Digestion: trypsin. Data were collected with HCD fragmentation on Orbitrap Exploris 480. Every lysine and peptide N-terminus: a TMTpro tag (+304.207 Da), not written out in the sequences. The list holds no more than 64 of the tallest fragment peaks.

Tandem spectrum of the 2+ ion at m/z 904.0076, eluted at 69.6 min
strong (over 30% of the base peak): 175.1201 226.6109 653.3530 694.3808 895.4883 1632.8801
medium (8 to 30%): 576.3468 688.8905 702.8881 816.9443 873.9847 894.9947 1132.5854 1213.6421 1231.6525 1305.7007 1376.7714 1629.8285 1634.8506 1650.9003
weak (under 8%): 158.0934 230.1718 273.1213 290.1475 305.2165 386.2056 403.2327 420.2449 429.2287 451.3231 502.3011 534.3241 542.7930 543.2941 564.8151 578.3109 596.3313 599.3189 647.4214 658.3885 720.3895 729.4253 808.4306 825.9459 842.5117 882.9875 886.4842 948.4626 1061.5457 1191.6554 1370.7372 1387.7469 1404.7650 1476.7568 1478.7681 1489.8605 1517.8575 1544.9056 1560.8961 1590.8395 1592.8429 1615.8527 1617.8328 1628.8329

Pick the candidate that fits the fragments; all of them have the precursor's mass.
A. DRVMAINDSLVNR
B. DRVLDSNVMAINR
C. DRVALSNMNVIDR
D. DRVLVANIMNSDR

C fits best. The b and y ion matches total 9 for A, 9 for B, 21 for C and 11 for D.

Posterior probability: 0.90
Assigned peaks: 158.0934 y1-NH3, 175.1201 y1, 273.1213 y2-NH3, 290.1475 y2, 305.2165 whole tag, 386.2056 y3-NH3, 403.2327 y3, 420.2449 b1, 502.3011 y4, 576.3468 b2, 596.3313 b8++, 599.3189 y5-NH3, 647.4214 a3, 653.3530 b9++, 658.3885 b3-NH3, 694.3808 y12++, 702.8881 b10++, 729.4253 b4-NH3, 808.4306 b12-NH3++, 816.9443 b12++, 842.5117 b5-NH3, 894.9947 parent-H2O++, 895.4883 parent-NH3++, 948.4626 y8, 1061.5457 y9, 1132.5854 y10, 1191.6554 b8, 1213.6421 y11-H2O, 1231.6525 y11, 1305.7007 b9, 1370.7372 y12-NH3, 1376.7714 a10, 1387.7469 y12, 1404.7650 b10, 1489.8605 a11, 1517.8575 b11, 1615.8527 b12-NH3, 1632.8801 b12